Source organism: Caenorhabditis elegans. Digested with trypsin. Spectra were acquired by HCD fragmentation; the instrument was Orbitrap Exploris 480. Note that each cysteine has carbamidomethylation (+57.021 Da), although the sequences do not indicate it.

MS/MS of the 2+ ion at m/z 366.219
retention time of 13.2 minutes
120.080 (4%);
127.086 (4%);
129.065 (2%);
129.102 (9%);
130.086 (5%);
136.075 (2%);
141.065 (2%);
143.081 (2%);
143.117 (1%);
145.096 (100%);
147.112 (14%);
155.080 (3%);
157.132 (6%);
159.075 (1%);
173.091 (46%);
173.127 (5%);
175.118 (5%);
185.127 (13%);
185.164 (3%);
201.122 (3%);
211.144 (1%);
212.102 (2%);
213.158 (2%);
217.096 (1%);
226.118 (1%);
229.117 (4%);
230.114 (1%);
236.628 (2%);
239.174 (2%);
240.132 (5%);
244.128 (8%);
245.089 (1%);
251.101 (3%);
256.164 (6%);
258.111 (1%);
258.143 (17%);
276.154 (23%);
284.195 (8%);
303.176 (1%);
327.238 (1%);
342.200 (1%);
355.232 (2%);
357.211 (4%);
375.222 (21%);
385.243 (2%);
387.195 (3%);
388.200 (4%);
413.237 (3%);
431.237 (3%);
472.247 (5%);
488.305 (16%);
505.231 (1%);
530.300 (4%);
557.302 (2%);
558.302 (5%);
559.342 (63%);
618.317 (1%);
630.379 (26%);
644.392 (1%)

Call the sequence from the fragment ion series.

The neutral mass calculated from the precursor m/z 366.219 and charge 2+ is 730.423 Da.

y series, reading in from the C-terminus, initial value water plus a proton (19.018):
y1 147.112: +128.094 = K
y2 276.154: +129.042 = E
y3 375.222: +99.068 = V
y4 488.305: +113.083 = L/I
y5 559.342: +71.037 = A
y6 630.379: +71.037 = A
Mass difference, last y ion to MH+: 101.05 = T

The b series is read from the N-terminus and starts from a proton (1.007):
b2 173.091: +172.084 = maybe A + T; order not shown
b3 244.128: +71.037 = A
b4 357.211: +113.083 = L/I
Step from the last b ion to MH+ less water: 356.21 = residues left unassigned

Assigned peptide TAALVEK, theoretical mass 730.423 Da. Note that the steps do not separate L from I.

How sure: 99%
Peaks accounted for: 145.096 a2, 559.342 y5, 173.091 b2, 630.379 y6, 276.154 y2, 375.222 y3, 258.143 y2-H2O, 488.305 y4, 147.112 y1, 185.127 internal-AL, 129.102 y1-H2O, 284.195 internal-ALV, 244.128 b3, 256.164 internal-AAL, 157.132 internal-AL-CO, 130.086 y1-NH3, 229.117 internal-VE, 357.211 b4, 155.080 b2-H2O, 201.122 internal-VE-CO, 413.237 internal-ALVE, 185.164 internal-LV-CO, 355.232 internal-AALV, 143.081 internal-AA, 213.158 internal-LV, 226.118 b3-H2O, 342.200 internal-LVE